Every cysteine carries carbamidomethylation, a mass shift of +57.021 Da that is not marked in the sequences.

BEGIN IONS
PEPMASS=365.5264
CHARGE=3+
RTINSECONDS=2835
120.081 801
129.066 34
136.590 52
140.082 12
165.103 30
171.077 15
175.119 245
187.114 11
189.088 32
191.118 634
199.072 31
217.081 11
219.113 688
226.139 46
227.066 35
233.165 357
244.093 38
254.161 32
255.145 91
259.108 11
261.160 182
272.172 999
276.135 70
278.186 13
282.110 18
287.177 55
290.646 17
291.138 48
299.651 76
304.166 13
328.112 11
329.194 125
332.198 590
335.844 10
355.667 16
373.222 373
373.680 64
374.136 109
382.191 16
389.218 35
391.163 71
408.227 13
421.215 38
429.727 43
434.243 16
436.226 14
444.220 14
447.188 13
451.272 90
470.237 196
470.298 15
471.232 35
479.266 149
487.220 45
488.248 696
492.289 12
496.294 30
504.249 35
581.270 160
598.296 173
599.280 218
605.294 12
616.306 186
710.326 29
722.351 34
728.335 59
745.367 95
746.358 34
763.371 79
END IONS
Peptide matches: {"AFLFQDTPR": "99%"}
Formula: C51H75N13O14; Precursor mass error: +1.6 ppm; From protein: Protein kinase C-binding protein NELL2 (NELL2, Q99435); Residues: 57-65; Organism: Homo sapiens
Peak assignments:
mz,ion
272.172,y2
120.081,immonium F
488.248,y4
219.113,b2
191.118,a2
332.198,b3
373.222,y3
233.165,internal-FL-CO
175.119,y1
599.280,y5-NH3
470.237,y4-H2O
616.306,y5
261.160,internal-FL
598.296,y5-H2O
479.266,b4
745.367,y6-H2O
255.145,y2-NH3
451.272,a4
763.371,y6
299.651,y5-H2O++
391.163,internal-FQD
276.135,internal-FQ
373.680,y6-NH3++
136.590,y2++
429.727,y7-H2O++
244.093,internal-QD
504.249,internal-LFQD
389.218,internal-LFQ
722.351,b6
189.088,internal-DT-CO
254.161,y2-H2O
199.072,internal-DT-H2O
382.191,y6++
408.227,internal-FLF
217.081,internal-DT
187.114,y3++

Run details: The sample originates from Homo sapiens. Proteins were proteolysed with trypsin. Fragmentation mode: HCD.